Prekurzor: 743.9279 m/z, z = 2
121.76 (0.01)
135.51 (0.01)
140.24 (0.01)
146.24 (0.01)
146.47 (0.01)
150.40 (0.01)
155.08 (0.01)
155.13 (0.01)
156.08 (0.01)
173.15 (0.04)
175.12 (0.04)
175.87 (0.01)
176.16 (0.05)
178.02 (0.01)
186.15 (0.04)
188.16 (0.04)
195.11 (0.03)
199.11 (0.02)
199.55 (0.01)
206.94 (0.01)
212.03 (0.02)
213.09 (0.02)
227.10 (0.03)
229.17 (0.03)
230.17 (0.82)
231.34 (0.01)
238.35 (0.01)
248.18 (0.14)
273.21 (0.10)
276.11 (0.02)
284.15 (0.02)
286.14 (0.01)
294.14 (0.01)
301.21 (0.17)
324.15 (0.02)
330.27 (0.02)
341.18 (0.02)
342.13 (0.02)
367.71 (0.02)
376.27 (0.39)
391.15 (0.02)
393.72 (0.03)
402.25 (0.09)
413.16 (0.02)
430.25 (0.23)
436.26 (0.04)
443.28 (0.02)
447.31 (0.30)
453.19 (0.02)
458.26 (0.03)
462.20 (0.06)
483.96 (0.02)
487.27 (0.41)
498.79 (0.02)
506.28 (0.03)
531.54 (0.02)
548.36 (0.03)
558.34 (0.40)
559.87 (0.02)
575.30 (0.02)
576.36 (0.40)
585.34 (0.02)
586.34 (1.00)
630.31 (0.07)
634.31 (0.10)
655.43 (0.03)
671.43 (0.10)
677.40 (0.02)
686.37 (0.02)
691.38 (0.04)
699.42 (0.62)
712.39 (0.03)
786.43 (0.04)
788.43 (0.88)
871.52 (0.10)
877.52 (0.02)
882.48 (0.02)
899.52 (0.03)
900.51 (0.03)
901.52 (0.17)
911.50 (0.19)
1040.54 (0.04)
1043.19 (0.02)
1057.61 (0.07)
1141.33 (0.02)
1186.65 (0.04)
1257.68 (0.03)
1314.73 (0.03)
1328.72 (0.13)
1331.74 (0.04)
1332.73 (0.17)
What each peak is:
- 213.09: PD internal
- 230.17: cleaved tag
- 273.21: a1+
- 286.14: EGV internal
- 301.21: b1+
- 342.13: PDE internal
- 376.27: y1+
- 402.25: a2+
- 413.16: PDEA internal
- 430.25: b2+
- 447.31: y2+
- 487.27: b3+
- 558.34: y3-H2O+
- 576.36: y3+
- 586.34: b4+
- 671.43: a5+
- 691.38: y4+
- 699.42: b5+
- 788.43: y5+
- 901.52: y6+
- 911.50: b7+
- 1040.54: b8+
- 1057.61: y8+
- 1186.65: y9+
Plausible peptides:
#1 [+229.1629]-AEGVIPDEAK[+229.1629], 99%
Modifications: a TMT 6/10/11-plex tag on the N-terminus and a TMT 6/10/11-plex tag on K10; Calculated mass: 1485.8445 Da; Precursor error: -2.2 ppm; Bond coverage: 9 of 9; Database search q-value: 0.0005; Species: Homo sapiens

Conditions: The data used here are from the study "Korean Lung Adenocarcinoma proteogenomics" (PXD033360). Taxonomy: Homo sapiens. Recorded for this sample: material: lung tissue; clinical group: never-smoker lung adenocarcinoma without EGFR or ALK alteration; extract: tryptic peptides, high-pH reversed-phase fraction, global proteome; fraction: 22. Protease used: trypsin. The measurements used Q Exactive as the mass spectrometer and HCD for fragmentation.